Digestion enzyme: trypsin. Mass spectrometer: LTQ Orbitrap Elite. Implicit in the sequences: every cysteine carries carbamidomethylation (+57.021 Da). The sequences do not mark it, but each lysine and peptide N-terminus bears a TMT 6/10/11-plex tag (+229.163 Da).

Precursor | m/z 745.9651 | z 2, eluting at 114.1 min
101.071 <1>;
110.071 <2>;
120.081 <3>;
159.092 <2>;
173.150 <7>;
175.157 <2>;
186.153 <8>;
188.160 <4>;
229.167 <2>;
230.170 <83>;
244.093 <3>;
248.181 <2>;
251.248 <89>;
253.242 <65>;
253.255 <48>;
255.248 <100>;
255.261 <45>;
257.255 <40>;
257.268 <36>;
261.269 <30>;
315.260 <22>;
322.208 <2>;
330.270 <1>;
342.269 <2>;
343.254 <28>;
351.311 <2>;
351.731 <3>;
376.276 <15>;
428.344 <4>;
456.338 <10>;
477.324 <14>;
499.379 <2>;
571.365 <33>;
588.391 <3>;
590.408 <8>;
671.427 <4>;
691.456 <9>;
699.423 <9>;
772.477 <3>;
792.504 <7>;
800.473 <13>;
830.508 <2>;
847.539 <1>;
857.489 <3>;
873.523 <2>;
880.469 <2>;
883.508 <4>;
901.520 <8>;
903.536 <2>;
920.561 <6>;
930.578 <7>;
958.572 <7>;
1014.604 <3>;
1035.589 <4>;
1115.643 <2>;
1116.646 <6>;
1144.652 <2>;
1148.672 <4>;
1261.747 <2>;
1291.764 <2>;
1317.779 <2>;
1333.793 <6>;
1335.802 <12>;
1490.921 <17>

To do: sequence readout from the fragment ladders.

Converting the precursor at m/z 745.9651 (2+) to neutral mass gives 1489.916 Da.

y series read C-terminus first; origin at water plus a proton (19.018):
y1 376.276: +357.258 = K(+229.16)
y2 477.324: +101.048 = T
y3 590.408: +113.084 = L/I
y4 691.456: +101.048 = T
y5 792.504: +101.048 = T
y6 920.561: +128.057 = Q
y7 1035.589: +115.028 = D
y8 1148.672: +113.083 = L/I
From the end of the y ladder to the whole peptide (MH+): 342.25 = L/I with the terminal +229.16

b ladder as read from the N-terminus, with a proton (1.007) as the base:
b1 343.254: +342.247 = L/I with the terminal +229.16
b2 456.338: +113.084 = L/I
b3 571.365: +115.027 = D
b4 699.423: +128.058 = Q
b5 800.473: +101.050 = T
b6 901.520: +101.047 = T
b7 1014.604: +113.084 = L/I
b8 1115.643: +101.039 = T
From the final b ion to the whole peptide (MH+ minus water): 357.27 = K(+229.16)

LLDQTTLTK is the matched peptide, and its calculated mass is 1489.912 Da. The ladders do not distinguish L from I.

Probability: 99%
Peak annotations: 101.071: immonium Q | 230.170: tag ion | 315.260: a1 | 343.254: b1 | 376.276: y1 | 428.344: a2 | 456.338: b2 | 477.324: y2 | 571.365: b3 | 590.408: y3 | 671.427: a4 | 691.456: y4 | 699.423: b4 | 772.477: a5 | 792.504: y5 | 800.473: b5 | 873.523: a6 | 883.508: b6-H2O | 901.520: b6 | 903.536: y6-NH3 | 920.561: y6 | 1014.604: b7 | 1035.589: y7 | 1115.643: b8 | 1148.672: y8 | 1490.921: prec